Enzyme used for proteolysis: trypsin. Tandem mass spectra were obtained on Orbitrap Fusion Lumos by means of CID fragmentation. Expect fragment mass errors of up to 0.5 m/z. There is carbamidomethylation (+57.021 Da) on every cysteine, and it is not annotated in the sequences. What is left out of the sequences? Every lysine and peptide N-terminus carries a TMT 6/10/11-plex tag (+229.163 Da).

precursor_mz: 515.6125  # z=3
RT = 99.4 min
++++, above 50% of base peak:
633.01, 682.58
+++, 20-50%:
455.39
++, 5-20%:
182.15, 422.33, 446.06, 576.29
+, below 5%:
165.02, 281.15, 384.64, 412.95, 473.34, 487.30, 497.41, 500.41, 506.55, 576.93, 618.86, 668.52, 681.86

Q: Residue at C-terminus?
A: Tyrosine, written Y.

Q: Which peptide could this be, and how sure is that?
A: EGAIHREEIVY (0.99)

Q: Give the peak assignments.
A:
182.15 → y1
281.15 → y2
422.33 → b9^3+
455.39 → b10^3+
487.30 → b3
576.29 → b8^2+
633.01 → b9^2+
682.58 → b10^2+